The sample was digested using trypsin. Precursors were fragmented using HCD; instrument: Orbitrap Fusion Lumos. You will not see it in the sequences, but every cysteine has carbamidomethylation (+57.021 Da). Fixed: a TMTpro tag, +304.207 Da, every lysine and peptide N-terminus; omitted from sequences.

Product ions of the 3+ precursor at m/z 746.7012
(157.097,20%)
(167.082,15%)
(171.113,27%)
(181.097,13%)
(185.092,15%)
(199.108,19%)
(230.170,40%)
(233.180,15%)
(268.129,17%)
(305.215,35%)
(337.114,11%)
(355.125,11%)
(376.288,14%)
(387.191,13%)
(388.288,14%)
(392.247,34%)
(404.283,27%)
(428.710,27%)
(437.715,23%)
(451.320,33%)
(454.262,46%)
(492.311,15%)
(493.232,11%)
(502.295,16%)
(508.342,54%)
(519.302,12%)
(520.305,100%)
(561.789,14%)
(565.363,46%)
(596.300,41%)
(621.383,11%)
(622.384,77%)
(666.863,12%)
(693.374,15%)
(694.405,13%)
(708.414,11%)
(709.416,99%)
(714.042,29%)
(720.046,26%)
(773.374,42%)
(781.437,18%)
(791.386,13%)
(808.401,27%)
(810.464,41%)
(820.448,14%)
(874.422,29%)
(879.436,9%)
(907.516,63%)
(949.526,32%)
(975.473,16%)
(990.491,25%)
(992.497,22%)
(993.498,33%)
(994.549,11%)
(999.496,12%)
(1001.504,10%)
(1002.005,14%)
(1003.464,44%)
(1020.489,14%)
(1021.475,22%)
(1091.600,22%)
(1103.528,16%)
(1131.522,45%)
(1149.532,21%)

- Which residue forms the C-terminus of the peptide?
  Lysine [K].

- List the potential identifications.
  VSSDDASRS(+79.97)PASGEGK (confidence 0.95)

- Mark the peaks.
  508.342	y2
596.300	b9-H3PO4^2+
305.215	intact tag
451.320	y1
949.526	y7
714.042	prec-H3PO4^3+
404.283	b1
808.401	b5
781.437	y5
693.374	b4
376.288	a1
561.789	b8^2+
694.405	y4
666.863	y11-H3PO4^2+
879.436	b6

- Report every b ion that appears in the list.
  b1, b4, b5, b6 and b8.

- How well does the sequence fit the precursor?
  The deviation from the calculated m/z of 746.7013 is -0.2 ppm.